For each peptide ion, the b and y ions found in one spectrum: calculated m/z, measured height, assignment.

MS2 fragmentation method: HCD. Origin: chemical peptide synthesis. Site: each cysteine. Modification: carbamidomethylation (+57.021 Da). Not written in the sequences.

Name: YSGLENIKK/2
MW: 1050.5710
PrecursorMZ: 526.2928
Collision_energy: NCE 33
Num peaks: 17
147.1128 25 y1
251.1026 28 b2
275.2078 33 y2
308.1241 8 b3
316.1923 1 y5(2+)
372.7343 2 y6(2+)
388.2918 9 y3
401.2451 12 y7(2+)
444.7611 24 y8(2+)
502.3347 20 y4
550.2507 2 b5
631.3774 33 y5
664.2937 2 b6
744.4614 13 y6
777.3777 2 b7
801.4828 94 y7
888.5149 100 y8

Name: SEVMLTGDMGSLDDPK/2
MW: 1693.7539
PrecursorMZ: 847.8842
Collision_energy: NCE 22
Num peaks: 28
217.0819 17 b2
244.1656 36 y2
316.1503 49 b3
359.1925 6 y3
447.1908 35 b4
474.2195 6 y4
560.2748 35 b5
587.3035 3 y5
624.7925 6 y12(2+)
661.3225 30 b6
674.3356 8 y6
690.3127 16 y13(2+)
718.3440 3 b7
731.3570 30 y7
739.8469 21 y14(2+)
833.3710 11 b8
862.3975 15 y8
964.4114 14 b9
977.4244 16 y9
1021.4329 7 b10
1034.4459 85 y10
1108.4650 3 b11
1135.4935 100 y11
1221.5490 3 b12
1248.5776 42 y12
1336.5759 5 b13
1379.6182 20 y13
1451.6029 11 b14

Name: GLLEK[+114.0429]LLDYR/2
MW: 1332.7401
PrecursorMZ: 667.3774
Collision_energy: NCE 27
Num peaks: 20
171.1128 13 b2
175.1190 14 y1
284.1969 21 b3
338.1823 100 y2
413.2395 11 b4
453.2092 58 y3
461.2613 8 y6(2+)
525.7825 23 y7(2+)
566.2933 43 y4
582.3246 91 y8(2+)
638.8666 16 y9(2+)
655.3774 24 b5
679.3774 53 y5
768.4614 23 b6
881.5455 28 b7
921.5153 41 y6
996.5724 28 b8
1050.5579 39 y7
1159.6357 5 b9
1163.6418 13 y8

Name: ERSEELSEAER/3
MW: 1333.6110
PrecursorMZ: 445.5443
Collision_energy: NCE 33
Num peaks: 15
175.1190 30 y1
286.1510 7 b2
296.1403 3 y5(2+)
304.1616 10 y2
316.1377 1 b5(2+)
373.1830 4 b3
375.1987 65 y3
416.1958 2 b7(2+)
502.2256 29 b4
504.2412 42 y4
591.2733 86 y5
631.2682 100 b5
704.3574 6 y6
744.3522 15 b6
831.3843 3 b7

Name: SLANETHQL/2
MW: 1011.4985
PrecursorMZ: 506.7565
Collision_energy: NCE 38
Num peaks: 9
132.1019 4 y1
201.1234 100 b2
260.1605 17 y2
272.1605 8 b3
397.2194 58 y3
498.2671 20 y4
627.3097 7 y5
741.3526 13 y6
812.3897 25 y7

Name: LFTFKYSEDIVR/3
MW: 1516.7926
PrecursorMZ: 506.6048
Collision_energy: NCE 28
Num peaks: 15
175.1190 4 y1
261.1598 16 b2
274.1874 4 y2
362.2074 2 b3
387.2714 7 y3
502.2984 11 y4
505.2693 32 y8(2+)
578.8035 17 y9(2+)
629.3273 100 y10(2+)
631.3409 5 y5
702.8615 44 y11(2+)
718.3730 21 y6
881.4363 34 y7
1009.5313 9 y8
1156.5997 1 y9

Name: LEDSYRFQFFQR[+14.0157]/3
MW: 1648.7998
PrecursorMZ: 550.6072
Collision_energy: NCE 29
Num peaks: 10
189.1346 3 y1
243.1339 14 b2
358.1609 1 b3
464.2616 1 y3
603.3143 5 y8(2+)
611.3300 4 y4
646.8304 27 y9(2+)
704.3439 100 y10(2+)
768.8651 54 y11(2+)
886.4570 2 y6

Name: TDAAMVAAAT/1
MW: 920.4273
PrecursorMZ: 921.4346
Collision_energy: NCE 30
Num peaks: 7
217.0819 10 b2
288.1190 51 b3
359.1561 100 b4
490.1966 99 b5
589.2650 49 b6
660.3021 52 b7
731.3392 37 b8

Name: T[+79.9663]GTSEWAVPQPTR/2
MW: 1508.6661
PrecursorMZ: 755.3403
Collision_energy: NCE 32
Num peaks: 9
175.1190 6 y1
340.0904 3 b3
373.2194 13 y3
598.3307 100 y5
697.3992 19 y6
768.4363 31 y7
954.5156 32 y8
1083.5582 9 y9
1170.5902 13 y10